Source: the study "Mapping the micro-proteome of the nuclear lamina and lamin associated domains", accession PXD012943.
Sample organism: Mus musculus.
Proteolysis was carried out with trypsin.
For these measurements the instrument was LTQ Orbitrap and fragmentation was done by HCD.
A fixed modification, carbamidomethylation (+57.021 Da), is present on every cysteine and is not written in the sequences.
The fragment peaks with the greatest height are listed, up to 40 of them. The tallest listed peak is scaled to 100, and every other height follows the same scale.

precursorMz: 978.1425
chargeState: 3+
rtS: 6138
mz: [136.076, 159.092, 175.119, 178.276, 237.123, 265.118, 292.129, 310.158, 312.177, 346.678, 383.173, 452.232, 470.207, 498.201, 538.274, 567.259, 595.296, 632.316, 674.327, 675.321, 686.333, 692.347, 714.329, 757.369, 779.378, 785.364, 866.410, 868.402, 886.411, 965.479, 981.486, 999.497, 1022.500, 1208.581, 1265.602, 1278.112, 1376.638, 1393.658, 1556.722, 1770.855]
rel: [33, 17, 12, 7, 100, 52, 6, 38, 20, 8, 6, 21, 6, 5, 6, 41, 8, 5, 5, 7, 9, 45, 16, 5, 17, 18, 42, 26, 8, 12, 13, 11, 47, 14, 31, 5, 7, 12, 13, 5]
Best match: TYIPK[Biotin]DFATLYQGWGVSSPGPEHR [90%]
Precursor mass error: +1.5 ppm
Bonds covered: 16 of 23
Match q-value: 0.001
Peak labels: 175.12 y1 | 312.18 y2 | 538.27 y4 | 595.30 y5 | 692.35 y6 | 346.68 y6++ | 779.38 y7 | 866.41 y8 | 965.48 y9 | 1022.50 y10 | 1208.58 y11 | 1265.60 y12 | 1393.66 y13 | 1556.72 y14 | 1770.86 y16 | 1278.11 y21++ | 265.12 b2 | 675.32 y6-NH3 | 1376.64 y13-NH3 | 237.12 a2 | 292.13 int(YQ) | 452.23 int(PK[Biotin]) | 470.21 int(K[Biotin]D) | 567.26 int(PK[Biotin]D) | 714.33 int(PK[Biotin]DF) | 785.36 int(PK[Biotin]DFA) | 886.41 int(PK[Biotin]DFAT) | 136.08 imm. Y | 159.09 imm. W